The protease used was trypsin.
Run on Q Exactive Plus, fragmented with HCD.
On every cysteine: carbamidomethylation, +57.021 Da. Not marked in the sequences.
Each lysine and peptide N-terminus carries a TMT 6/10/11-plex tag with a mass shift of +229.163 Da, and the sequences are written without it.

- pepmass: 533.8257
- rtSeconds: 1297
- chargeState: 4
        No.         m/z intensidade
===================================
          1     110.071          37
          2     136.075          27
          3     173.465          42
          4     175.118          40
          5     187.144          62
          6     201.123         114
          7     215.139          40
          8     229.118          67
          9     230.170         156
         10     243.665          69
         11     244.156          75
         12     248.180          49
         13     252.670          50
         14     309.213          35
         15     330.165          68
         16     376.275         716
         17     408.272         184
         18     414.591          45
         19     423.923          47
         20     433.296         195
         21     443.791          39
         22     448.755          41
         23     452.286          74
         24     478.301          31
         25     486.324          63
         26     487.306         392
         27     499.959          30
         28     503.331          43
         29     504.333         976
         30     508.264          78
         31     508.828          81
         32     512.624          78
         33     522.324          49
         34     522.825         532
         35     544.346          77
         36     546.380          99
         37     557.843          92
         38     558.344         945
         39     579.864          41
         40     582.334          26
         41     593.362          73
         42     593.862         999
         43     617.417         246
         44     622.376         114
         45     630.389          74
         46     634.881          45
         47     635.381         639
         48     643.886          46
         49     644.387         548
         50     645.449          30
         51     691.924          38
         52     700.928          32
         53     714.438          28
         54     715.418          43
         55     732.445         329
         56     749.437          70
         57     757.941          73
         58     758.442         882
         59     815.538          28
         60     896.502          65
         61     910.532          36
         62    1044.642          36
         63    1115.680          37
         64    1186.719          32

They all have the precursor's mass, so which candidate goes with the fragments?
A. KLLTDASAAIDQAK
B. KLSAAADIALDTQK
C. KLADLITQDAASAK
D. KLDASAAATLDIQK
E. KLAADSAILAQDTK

D - KLDASAAATLDIQK.

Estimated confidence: secure, 99%
Identified fragments: 376.28 y1 | 504.33 y2 | 252.67 y2^2 | 617.42 y3 | 309.21 y3^2 | 732.45 y4 | 815.54 b3 | 408.27 b3^2 | 443.79 b4^2 | 487.31 b5^2 | 1044.64 b6 | 522.83 b6^2 | 1115.68 b7 | 558.34 b7^2 | 1186.72 b8 | 593.86 b8^2 | 644.39 b9^2 | 700.93 b10^2 | 758.44 b11^2 | 486.32 y2-18 | 244.16 y2-17^2 | 714.44 y4-18 | 715.42 y4-17 | 478.30 b5-18^2 | 635.38 b9-18^2 | 691.92 b10-18^2 | 749.44 b11-18^2 | 187.14 int(TL-28) | 201.12 int(LD-28) | 215.14 int(TL) | 229.12 int(LD) | 330.17 int(TLD) | 230.17 whole tag